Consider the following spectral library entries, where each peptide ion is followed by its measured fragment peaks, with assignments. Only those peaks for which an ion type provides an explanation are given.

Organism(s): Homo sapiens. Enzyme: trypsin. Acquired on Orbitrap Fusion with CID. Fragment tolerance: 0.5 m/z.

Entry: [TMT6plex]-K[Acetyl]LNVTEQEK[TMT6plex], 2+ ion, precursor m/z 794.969
372.26 : 15% a1
376.19 : 31% y1
400.20 : 51% b1
505.19 : 22% y2
513.27 : 29% b2
627.27 : 51% b3
628.42 : 9% b3 13C
633.23 : 45% y3
726.42 : 41% b4
785.94 : 100% prec-H2O 2+
809.40 : 11% b5-H2O
863.39 : 52% y5
956.43 : 31% b6
962.46 : 18% y6
1076.62 : 47% y7
1084.64 : 12% b7
1189.64 : 56% y8
1213.63 : 32% b8
Probability correct: 99%

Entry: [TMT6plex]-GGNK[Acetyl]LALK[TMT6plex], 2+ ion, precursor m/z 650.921
287.17 : 7% b1
344.16 : 6% b2
376.25 : 59% y1
458.16 : 12% b3
489.39 : 43% y2
560.28 : 58% y3
561.38 : 5% y3 13C
600.34 : 12% a4
628.34 : 49% b4
642.21 : 100% prec-H2O 2+
673.41 : 31% y4
713.42 : 12% a5
741.33 : 40% b5
742.41 : 4% b5 13C
784.49 : 4% a6
812.41 : 55% b6
813.57 : 5% b6 13C
843.53 : 13% y5
957.50 : 4% y6
1014.61 : 9% y7
Probability correct: 99%

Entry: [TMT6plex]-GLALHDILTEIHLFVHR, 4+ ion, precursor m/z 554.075
312.18 : 7% y2
411.10 : 10% y3
418.94 : 69% b6 2+
471.17 : 14% b3
475.46 : 36% b7 2+
515.25 : 100% b12 3+
532.15 : 33% b8 2+
544.05 : 45% y13 3+
582.33 : 13% b9 2+
584.35 : 35% b4
633.01 : 28% y10 2+
647.06 : 58% b10 2+
671.33 : 38% y5
680.66 : 34% b16 3+ or y11-H2O 2+
689.62 : 29% y11 2+
703.40 : 20% b11 2+ or b5-H2O
Probability correct: 99%

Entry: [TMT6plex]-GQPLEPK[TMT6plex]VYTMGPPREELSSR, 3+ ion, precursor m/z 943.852
287.23 : 3% b1
387.35 : 7% a2
415.28 : 21% b2
462.44 : 12% y4
591.30 : 9% y5
625.43 : 9% b4
630.05 : 3% y11 2+
654.51 : 9% b8 2+ or y15-H2O 3+
680.53 : 3% y12 2+
720.25 : 4% y6
754.49 : 34% b5
755.52 : 13% b5 13C
762.10 : 3% y13 2+
786.63 : 8% b10 2+
806.00 : 16% y19 3+
885.98 : 15% b20 3+
928.92 : 13% b13 2+
977.62 : 3% b14 2+
1029.81 : 12% y16-H2O 2+
1039.00 : 100% y16 2+
1185.10 : 33% b17 2+
1208.62 : 97% y19 2+ or b7
1258.77 : 4% y11
1328.19 : 36% b20 2+
Probability correct: 99%

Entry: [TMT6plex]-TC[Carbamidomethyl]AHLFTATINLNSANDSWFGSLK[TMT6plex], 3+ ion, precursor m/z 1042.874
376.25 : 44% y1
633.45 : 76% y4
730.37 : 66% b11 2+
780.38 : 52% y5
844.10 : 54% b13 2+
887.42 : 45% b14 2+
966.48 : 39% y6
979.91 : 38% b16 2+
998.65 : 61% y16 2+
1028.81 : 100% b17-H2O 2+
1053.52 : 43% y7
1081.33 : 32% b18 2+
1113.47 : 32% b8-H2O
1168.59 : 39% y8
1247.86 : 85% b20 2+
1276.23 : 30% b21 2+
1282.66 : 35% y9
1440.71 : 28% y11
1554.93 : 36% y12 or b12-H2O
Probability correct: 99%

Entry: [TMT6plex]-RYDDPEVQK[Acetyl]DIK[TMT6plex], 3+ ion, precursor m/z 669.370
332.84 : 30% b3 2+
376.20 : 12% y1
377.35 : 2% y1 13C
390.34 : 100% b4 2+
489.37 : 18% y2
490.39 : 3% y2 13C
503.43 : 11% b6 2+
553.00 : 8% b7 2+
604.32 : 16% y3
614.50 : 26% y8 2+
616.97 : 11% b8 2+
647.33 : 3% b3-NH3
702.09 : 15% b9 2+
759.60 : 29% b10 2+
774.44 : 9% y4
775.53 : 4% y4 13C
779.29 : 21% b4
780.47 : 9% b4 13C
816.12 : 7% b11 2+
902.52 : 5% y5
903.52 : 2% y5 13C
1001.62 : 3% y6
1002.72 : 1% y6 13C
1005.45 : 2% b6
1006.46 : 1% b6 13C
1104.52 : 2% b7
1105.49 : 2% b7 13C
1227.77 : 22% y8
1228.96 : 17% y8 13C
1342.81 : 2% y9
Probability correct: 99%